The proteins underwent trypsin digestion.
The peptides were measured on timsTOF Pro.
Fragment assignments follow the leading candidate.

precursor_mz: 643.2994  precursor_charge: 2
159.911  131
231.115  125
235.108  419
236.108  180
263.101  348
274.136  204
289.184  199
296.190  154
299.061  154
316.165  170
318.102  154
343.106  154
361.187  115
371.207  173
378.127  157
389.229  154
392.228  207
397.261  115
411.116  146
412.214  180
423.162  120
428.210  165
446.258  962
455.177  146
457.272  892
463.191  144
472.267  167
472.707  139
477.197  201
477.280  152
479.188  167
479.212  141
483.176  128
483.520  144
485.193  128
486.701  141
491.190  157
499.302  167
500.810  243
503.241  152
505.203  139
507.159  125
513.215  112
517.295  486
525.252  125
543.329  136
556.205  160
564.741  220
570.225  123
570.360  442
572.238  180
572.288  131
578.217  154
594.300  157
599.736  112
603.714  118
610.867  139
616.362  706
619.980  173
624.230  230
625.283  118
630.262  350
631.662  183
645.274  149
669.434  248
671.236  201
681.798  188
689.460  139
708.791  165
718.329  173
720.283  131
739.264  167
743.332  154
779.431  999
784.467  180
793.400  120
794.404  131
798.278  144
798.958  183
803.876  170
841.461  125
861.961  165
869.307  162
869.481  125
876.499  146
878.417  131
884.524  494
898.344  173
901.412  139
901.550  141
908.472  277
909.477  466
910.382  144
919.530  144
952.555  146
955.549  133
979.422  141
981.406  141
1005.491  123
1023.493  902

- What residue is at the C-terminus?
  Lysine, K.

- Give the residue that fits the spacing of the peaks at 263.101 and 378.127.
  Subtraction gives 115.026, which matches the residue mass of aspartate (D) (115.027).

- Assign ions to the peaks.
  446.258 (y4) | 517.295 (y5 +A) | 616.362 (y6 +V) | 779.431 (y7 +Y) | 908.472 (y8 +E) | 1023.493 (y9 +D) | 263.101 (b2 +DF) | 378.127 (b3 +D) | 1005.491 (y9-H2O) | 503.241 (y9-H2O^2+) | 235.108 (a2)

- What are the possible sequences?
  DFDEYVAGLEK
Estimated confidence: near certain

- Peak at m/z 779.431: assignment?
  m/z 779.431 corresponds to y7, i.e. the last 7 residues (YVAGLEK), charge 1+.

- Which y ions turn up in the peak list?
  y4, y5, y6, y7, y8 and y9.